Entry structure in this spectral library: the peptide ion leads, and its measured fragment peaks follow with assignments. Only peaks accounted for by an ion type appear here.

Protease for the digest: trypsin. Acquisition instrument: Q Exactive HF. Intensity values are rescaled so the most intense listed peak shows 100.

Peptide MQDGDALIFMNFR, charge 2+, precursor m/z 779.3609
- 120.08[30%] <F immonium>
- 175.12[26%] <y1>
- 185.13[9%] <int(AL)>
- 199.18[12%] <int(LI-28)>
- 227.17[9%] <int(LI)>
- 243.08[18%] <b2-17>
- 244.09[14%] <int(QD)>
- 260.11[32%] <b2>
- 322.19[13%] <y2>
- 357.18[30%] <int(GDAL)>
- 359.12[7%] <int(DGDA)>
- 375.13[13%] <b3>
- 416.14[9%] <int(QDGD)>
- 436.23[13%] <y3>
- 567.27[28%] <y4>
- 704.84[8%] <y12-18^2>
- 714.34[100%] <y5>
- 827.42[86%] <y6>
- 940.50[49%] <y7>
- 1011.54[54%] <y8>
- 1126.57[15%] <y9>
- 1183.60[40%] <y10>
- 1298.62[96%] <y11>
- 1409.65[9%] <y12-17>
Probability: 0.99